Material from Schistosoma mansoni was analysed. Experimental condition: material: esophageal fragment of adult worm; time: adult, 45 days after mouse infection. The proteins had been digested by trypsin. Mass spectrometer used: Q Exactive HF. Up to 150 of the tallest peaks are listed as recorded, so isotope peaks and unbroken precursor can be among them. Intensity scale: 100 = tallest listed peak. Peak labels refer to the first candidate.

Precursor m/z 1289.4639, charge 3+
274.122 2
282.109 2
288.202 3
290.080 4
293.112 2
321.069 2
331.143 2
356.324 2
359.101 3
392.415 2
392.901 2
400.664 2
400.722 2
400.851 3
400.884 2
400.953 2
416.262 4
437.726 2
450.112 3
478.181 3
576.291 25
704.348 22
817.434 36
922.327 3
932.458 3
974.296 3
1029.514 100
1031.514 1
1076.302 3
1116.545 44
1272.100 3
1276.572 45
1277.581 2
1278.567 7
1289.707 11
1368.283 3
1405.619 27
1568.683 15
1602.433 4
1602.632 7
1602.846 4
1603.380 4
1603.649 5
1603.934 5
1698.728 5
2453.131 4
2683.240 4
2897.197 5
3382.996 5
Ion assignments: 274.122 (b2) | 288.202 (y2) | 290.080 (int EC(cam)) | 293.112 (int EY) | 321.069 (int C(cam)C(cam)) | 331.143 (b3) | 416.262 (y3) | 450.112 (int C(cam)C(cam)E) | 478.181 (b4) | 576.291 (y4) | 704.348 (y5) | 817.434 (y6) | 922.327 (b8) | 932.458 (y7) | 1029.514 (y8) | 1116.545 (y9) | 1276.572 (y10) | 1277.581 (y10 isotope) | 1405.619 (y11) | 1568.683 (y12)
Ranking:
1. LC(cam)GM(ox)EGEEC(cam)M(ox)DDFNC(cam)C(cam)EEYEC(cam)SPDLQC(cam)QLR (near certain)
Elemental formula: C150H228N42O62S8 | Calculated monoisotopic mass: 3865.3745 Da | Precursor error: -1.2 ppm | Explained intensity: 76% | Bonds covered: 15 of 29 | Protein's organism: Schistosoma mansoni | Order not shown by the fragments: L1-C2, E5-E8, C9-E18, L29-R30